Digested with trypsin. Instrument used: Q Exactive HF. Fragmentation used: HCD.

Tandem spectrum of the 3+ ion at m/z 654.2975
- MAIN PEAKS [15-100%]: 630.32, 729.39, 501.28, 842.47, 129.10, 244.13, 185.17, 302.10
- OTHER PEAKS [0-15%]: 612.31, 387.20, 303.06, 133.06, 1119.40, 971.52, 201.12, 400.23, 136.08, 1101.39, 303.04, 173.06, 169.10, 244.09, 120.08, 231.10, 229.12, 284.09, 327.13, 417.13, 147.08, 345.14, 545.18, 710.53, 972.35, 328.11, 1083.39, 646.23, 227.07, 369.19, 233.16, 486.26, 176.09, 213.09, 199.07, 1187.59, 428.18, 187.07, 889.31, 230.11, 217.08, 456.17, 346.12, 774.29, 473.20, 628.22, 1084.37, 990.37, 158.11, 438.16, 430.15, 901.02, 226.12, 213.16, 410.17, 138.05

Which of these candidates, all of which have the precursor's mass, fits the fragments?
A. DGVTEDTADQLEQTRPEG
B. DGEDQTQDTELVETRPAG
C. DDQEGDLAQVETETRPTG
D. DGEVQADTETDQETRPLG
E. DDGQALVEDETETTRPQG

B fits best. Matches among the b and y ions: 1 for A, 19 for B, 1 for C, 2 for D and 0 for E.

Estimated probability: 0.99
Matched peaks:
147.08 y2
169.10 int PA
173.06 b2
185.17 int LV-CO
187.07 int GE
199.07 int DT-H2O
201.12 int VE-CO
213.09 int TE-H2O
213.16 int LV
217.08 int DT
226.12 y3-H2O
229.12 int VE
230.11 int QT
231.10 int TE
244.09 int DQ
244.13 y3
284.09 b3-H2O
302.10 b3
327.13 int DQT-H2O
328.11 int DTE-H2O
345.14 int DQT
346.12 int DTE
369.19 int ETR-H2O
387.20 int ETR
400.23 y4
417.13 b4
430.15 int GEDQ
473.20 int DQTQ
486.26 y9++
501.28 y5
545.18 b5
612.31 y6-H2O
628.22 b6-H2O
630.32 y6
646.23 b6
729.39 y7
774.29 b7
842.47 y8
889.31 b8
971.52 y9
972.35 b9-H2O
990.37 b9
1101.39 b10-H2O
1119.40 b10
1187.59 y11